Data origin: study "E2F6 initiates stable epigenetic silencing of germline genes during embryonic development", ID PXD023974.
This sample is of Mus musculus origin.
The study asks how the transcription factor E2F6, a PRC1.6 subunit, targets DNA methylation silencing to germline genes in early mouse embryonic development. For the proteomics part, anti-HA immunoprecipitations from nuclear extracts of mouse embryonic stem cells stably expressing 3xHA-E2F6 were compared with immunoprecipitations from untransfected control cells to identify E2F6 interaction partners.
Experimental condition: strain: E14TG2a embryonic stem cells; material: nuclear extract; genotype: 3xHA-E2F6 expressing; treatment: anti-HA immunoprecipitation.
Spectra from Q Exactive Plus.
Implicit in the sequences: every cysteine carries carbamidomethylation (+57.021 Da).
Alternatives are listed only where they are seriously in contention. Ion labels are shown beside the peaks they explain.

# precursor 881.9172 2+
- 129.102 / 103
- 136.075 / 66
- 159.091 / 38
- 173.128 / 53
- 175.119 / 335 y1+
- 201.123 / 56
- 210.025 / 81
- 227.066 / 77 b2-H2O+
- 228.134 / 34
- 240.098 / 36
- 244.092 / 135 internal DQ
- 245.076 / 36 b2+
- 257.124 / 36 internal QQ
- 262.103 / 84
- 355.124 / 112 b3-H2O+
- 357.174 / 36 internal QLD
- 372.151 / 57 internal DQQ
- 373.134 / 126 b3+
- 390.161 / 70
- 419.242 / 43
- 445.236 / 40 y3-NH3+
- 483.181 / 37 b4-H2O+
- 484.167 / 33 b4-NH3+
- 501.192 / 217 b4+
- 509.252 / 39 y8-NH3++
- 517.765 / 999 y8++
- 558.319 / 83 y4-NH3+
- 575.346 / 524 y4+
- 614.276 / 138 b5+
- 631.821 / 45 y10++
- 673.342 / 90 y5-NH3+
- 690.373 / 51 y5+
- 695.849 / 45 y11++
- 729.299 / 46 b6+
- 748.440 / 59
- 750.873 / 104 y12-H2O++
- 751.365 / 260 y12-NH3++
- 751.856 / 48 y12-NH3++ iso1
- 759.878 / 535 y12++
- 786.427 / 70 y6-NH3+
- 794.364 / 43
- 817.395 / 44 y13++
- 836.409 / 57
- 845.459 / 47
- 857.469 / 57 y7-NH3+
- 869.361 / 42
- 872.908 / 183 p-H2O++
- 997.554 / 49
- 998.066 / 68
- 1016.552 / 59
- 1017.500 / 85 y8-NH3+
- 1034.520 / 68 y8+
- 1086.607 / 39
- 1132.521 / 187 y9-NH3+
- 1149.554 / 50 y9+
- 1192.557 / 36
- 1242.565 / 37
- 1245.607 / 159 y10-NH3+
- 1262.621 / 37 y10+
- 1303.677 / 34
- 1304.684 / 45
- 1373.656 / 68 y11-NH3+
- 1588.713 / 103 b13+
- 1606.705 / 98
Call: [+42.0106]-SDQQLDCALDLMRR
Reliability: 0.99
Mods: acetylation on the N-terminus; Chemical formula: C70H119N23O26S2; Theoretical neutral mass: 1761.8138 Da; Precursor error: +3.4 ppm; Explained intensity: 80%; Organism: Mus musculus; Precursor neutral mass: 1761.820 Da; Residues whose order the peaks leave open: C7-L9, L11-R13